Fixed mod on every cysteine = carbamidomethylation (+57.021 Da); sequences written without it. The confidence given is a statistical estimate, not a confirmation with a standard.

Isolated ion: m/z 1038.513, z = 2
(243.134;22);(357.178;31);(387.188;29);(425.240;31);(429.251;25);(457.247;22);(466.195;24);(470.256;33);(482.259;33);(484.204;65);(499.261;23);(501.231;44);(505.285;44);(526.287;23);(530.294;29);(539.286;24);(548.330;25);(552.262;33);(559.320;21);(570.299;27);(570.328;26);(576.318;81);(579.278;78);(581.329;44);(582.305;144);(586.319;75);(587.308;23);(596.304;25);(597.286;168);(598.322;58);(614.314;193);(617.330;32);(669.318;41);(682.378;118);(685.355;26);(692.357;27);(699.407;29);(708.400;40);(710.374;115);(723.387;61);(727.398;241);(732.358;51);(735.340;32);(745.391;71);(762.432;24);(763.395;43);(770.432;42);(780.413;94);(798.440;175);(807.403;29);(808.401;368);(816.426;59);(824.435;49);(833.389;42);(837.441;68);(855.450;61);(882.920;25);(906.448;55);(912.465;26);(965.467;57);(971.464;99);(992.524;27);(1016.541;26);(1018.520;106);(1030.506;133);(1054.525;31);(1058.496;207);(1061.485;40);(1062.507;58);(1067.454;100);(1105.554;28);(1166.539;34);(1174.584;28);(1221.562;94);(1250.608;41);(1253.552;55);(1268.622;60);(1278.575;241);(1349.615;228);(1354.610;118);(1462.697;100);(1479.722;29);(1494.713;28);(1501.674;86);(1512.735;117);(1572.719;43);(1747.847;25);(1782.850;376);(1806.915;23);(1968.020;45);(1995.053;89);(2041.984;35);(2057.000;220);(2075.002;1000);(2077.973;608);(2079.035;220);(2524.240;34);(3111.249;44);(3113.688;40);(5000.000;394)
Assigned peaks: 582.31 y4 | 808.40 y6 +PE | 971.46 y7 +Y | 1058.50 y8 +S | 1221.56 y9 +Y | 1278.58 y10 +G | 1349.62 y11 +A | 1462.70 y12 +L | 387.19 b4 | 501.23 b5 +N | 614.31 b6 +I | 727.40 b7 +L | 798.44 b8 +A | 855.45 b9 +G | 1018.52 b10 +Y | 1105.55 b11 +S | 1268.62 b12 +Y | 1494.71 b14 +PE | 484.20 b5-NH3 | 596.30 b6-H2O | 597.29 b6-NH3 | 710.37 b7-NH3 | 837.44 b9-H2O | 1250.61 b12-H2O | 586.32 a6 | 699.41 a7 | 357.18 int(LEN)
Best match: GSLENILAGYSYPEPYFR (confidence 99%)
Mods: none
Theoretical neutral mass: 2075.0000 Da
Bond coverage: 10 of 17
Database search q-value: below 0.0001
Stretches of unproven order: G1-E4, P13-E14, P15-R18
Likely co-fragmented peptide: QAALDVFASIVECNPSTVR (2+, m/z 1039.02): 559.32 y5 | 598.32 b6 | 745.39 b7 | 816.43 b8 | 833.39 y7 | 1016.54 b10 | 1174.58 y10 | 1479.72 y13 | 1806.92 y16

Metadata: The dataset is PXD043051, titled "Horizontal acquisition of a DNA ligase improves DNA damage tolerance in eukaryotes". The specimen is from Adineta vaga. Recorded for this sample: material: whole animal soluble protein extract. The digestion used trypsin. Instrument: timsTOF Pro.